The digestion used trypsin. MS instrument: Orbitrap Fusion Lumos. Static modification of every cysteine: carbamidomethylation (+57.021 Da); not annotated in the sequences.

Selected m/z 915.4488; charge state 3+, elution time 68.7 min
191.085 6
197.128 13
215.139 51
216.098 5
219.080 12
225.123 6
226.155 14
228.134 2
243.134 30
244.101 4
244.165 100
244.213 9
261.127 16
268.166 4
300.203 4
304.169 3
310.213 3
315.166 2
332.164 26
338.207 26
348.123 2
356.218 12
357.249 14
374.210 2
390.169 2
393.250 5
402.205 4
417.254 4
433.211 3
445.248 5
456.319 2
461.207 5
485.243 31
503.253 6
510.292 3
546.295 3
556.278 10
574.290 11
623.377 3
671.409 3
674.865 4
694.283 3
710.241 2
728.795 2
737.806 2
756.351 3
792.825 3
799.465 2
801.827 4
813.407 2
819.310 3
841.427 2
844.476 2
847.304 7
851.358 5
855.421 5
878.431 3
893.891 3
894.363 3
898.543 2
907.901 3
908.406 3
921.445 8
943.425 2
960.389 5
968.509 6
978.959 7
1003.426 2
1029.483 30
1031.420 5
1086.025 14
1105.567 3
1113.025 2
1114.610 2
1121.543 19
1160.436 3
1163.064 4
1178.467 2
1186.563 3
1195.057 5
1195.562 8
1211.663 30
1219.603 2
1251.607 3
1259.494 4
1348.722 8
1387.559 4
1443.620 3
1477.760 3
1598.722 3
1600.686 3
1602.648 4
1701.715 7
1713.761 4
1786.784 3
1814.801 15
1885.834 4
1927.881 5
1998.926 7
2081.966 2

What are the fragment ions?
m/z 191.085: internal M(ox)A-CO
m/z 215.139: a2
m/z 216.098: internal QS
m/z 219.080: internal M(ox)A
m/z 225.123: b2-H2O
m/z 226.155: y2-H2O
m/z 228.134: internal VQ
m/z 243.134: b2
m/z 244.165: y2
m/z 261.127: internal LM(ox)
m/z 310.213: internal VIP
m/z 315.166: internal VQS
m/z 332.164: internal LM(ox)A
m/z 338.207: b3-H2O
m/z 356.218: b3
m/z 357.249: y3
m/z 374.210: internal ILM(ox)
m/z 433.211: internal M(ox)AIT
m/z 445.248: internal ILM(ox)A
m/z 456.319: y4
m/z 485.243: b4-H2O
m/z 503.253: b4
m/z 510.292: b5-CH4SO
m/z 546.295: a5
m/z 556.278: b5-H2O
m/z 574.290: b5
m/z 623.377: b6-CH4SO
m/z 671.409: y6
m/z 674.865: y12 2+
m/z 799.465: y7
m/z 841.427: y15 2+
m/z 898.543: y8
m/z 921.445: y16 2+
m/z 978.959: y17 2+
m/z 1029.483: y18 2+
m/z 1086.025: y19 2+
m/z 1113.025: y20-NH3 2+
m/z 1114.610: y10
m/z 1121.543: y20 2+
m/z 1163.064: y21-CH4SO 2+
m/z 1195.057: y21 2+
m/z 1195.562: y21 2+ iso1
m/z 1211.663: y11
m/z 1219.603: y22-CH4SO 2+
m/z 1251.607: y22 2+
m/z 1348.722: y12
m/z 1477.760: y13

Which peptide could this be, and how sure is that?
EILM(ox)AITDCGFEHPSEVQSQVIPK 99%

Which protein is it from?
RNA helicase (EHI_151600, C4LSK1), residues 43 to 66 (other genes whose proteins hold it: 1).

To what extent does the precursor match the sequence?
Calc. m/z 915.4472, error +1.8 ppm.